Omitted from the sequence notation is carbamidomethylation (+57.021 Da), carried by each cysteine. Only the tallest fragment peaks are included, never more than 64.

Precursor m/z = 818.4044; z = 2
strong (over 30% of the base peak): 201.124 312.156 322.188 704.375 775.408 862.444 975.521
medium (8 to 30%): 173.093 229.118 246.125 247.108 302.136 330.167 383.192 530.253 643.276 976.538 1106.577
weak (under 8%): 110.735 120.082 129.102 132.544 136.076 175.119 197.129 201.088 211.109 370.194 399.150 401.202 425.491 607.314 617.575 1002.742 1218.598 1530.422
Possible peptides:
1) DLTAEMISAPLGDFR (0.90)
PTMs: none
Chemical formula: C71H114N18O24S
Calculated monoisotopic mass: 1634.7974 Da
Error: -1.9 ppm
Source protein: Cdc42 effector protein 4 (CDC42EP4, Q9H3Q1)
Location: 21-35
Taxon: Homo sapiens
Order taken from the database: D1-L2, L11-D13
Ion assignments:
120.082 → imm F
173.093 → internal-TA
175.119 → y1
201.088 → internal-AE
201.124 → a2
211.109 → b2-H2O
229.118 → b2
302.136 → internal-TAE
312.156 → b3-H2O
322.188 → y2
330.167 → b3
383.192 → b4-H2O
401.202 → b4
530.253 → b5
607.314 → y5
643.276 → b6-H2O
704.375 → y6
775.408 → y7
862.444 → y8
975.521 → y9
1106.577 → y10
1218.598 → y11-NH3

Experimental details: Sample origin: Homo sapiens. Precursor fragmentation: HCD.